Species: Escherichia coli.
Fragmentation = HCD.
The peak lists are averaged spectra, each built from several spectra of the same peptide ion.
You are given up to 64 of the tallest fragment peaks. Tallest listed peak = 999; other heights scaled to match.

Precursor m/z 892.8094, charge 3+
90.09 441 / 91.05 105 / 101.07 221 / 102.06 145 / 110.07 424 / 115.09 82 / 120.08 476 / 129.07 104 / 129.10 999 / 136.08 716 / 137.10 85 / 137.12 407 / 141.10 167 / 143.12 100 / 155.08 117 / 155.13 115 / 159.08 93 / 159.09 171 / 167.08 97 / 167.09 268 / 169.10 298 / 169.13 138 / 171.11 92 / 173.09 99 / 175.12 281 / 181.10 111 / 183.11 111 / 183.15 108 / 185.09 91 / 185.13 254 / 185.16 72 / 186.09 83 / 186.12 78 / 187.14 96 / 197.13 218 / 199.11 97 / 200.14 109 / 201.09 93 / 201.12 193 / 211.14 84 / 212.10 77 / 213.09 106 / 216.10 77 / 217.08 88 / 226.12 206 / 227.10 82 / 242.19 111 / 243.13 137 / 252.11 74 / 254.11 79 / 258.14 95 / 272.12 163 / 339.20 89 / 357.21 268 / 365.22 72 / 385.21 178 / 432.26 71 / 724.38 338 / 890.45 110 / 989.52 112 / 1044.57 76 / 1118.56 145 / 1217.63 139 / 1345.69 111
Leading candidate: LKDLPAITLDGH(cam)QVEVC(cam)ANIGTVR, leaning, 80%; else LKDLPAITLD(cam)GHQVEVC(cam)ANIGTVR, doubtful, 10%
Annotation for the leading candidate: 175.12: y1 | 432.26: y4 | 890.45: y8 | 989.52: y9 | 1118.56: y10 | 1217.63: y11 | 1345.69: y12 | 242.19: b2 | 357.21: b3 | 339.20: b3-H2O | 101.07: Q immonium | 102.06: E immonium | 110.07: H immonium